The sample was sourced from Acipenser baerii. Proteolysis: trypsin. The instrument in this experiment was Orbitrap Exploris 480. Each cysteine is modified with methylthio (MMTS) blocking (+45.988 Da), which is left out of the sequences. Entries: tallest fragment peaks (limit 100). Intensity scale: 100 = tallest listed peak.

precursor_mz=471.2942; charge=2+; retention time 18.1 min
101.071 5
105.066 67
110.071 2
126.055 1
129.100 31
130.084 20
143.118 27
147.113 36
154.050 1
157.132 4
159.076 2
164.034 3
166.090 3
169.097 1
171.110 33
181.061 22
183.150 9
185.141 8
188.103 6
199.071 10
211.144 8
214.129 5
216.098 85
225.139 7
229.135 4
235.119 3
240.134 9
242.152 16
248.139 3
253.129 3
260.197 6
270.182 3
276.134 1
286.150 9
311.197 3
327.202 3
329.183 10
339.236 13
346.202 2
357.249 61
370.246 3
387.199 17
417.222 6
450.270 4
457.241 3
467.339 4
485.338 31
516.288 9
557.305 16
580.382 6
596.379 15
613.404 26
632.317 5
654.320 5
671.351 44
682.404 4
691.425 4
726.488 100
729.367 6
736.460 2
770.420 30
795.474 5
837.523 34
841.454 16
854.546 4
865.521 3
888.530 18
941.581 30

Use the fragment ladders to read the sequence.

The precursor ion at m/z 471.2942 carries charge 2+, so its neutral mass is 940.574 Da.

y ladder, starting at 19.018 for water plus a proton, read from the C-terminus:
y1 147.113: +128.095 = K
y2 260.197: +113.084 = L/I
y3 357.249: +97.052 = P
y5 613.404: +256.155 = a gap, perhaps K + Q
y6 726.488: +113.084 = L/I
y7 854.546: +128.058 = Q
What is left from the last y ion to MH+: 87.04 = S

From the N-terminus, the b series, with one proton (1.007) as its origin:
b2 216.098: +215.091 = a gap, perhaps N + T, or Q + S
b3 329.183: +113.085 = L/I
b4 457.241: +128.058 = Q
b(n) 795.474: +338.233 = a stretch that the mass alone does not identify
Taking water and the last b ion from MH+ leaves 128.10 = K

From b 457.241, y 357.249 and the neutral mass: 128.10 = K

The sequence assigned to this spectrum is SQLQKPIK, and its computed mass is 940.571 Da. The ladders do not distinguish L from I.

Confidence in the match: very high, 99%
Peak labels:
y(6): 726.488
b(2): 216.098
y(3): 357.249
y(1): 147.113
y(7)-NH3: 837.523
precursor: 941.581
y(5): 613.404
y(1)-NH3: 130.084
int(QL): 242.152
y(5)-NH3: 596.379
b(3): 329.183
b(2)-NH3: 199.071
int(PI-CO): 183.150
int(PI): 211.144
y(2): 260.197
a(2): 188.103
imm. Q: 101.071
b(7): 795.474
y(7): 854.546
int(LQK): 370.246
b(4): 457.241